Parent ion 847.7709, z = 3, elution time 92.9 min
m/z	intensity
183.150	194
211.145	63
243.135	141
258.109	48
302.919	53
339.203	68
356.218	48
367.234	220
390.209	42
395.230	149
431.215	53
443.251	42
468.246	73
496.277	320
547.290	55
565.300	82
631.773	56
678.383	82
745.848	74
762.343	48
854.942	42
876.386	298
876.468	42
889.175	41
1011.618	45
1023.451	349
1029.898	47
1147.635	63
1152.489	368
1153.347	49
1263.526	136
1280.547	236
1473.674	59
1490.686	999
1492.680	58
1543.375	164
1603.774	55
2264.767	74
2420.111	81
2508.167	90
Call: (pyro)-QLGITSLELLPIQEFNENENTR [0.90]
Elemental formula: C111H177N29O39
Monoisotopic mass: 2540.2758 Da
Precursor error: +5.9 ppm
Intensity explained: 83%
Precursor neutral mass: 2540.291 Da
What each peak is:
  183.150 LP-CO internal
  211.145 LP internal
  243.135 LE internal
  258.109 QE internal
  339.203 PIQ internal
  356.218 LEL internal
  367.234 a4
  390.209 y3
  395.230 b4
  431.215 TSLE internal
  443.251 SLEL internal
  468.246 PIQE internal
  496.277 b5
  565.300 b6-H2O
  631.773 y10-H2O^2+
  678.383 b7-H2O
  745.848 y12^2+
  762.343 y6
  876.386 y7
  1023.451 y8
  1152.489 y9
  1263.526 y10-NH3
  1280.547 y10
  1473.674 y12-NH3
  1490.686 y12
  1603.774 y13

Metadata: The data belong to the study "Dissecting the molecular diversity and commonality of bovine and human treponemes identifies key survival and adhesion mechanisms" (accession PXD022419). Recorded for this sample: organism: Treponema phagedenis; material: cell pellet. Peptides were produced with trypsin as the protease. For these measurements the instrument was Q Exactive.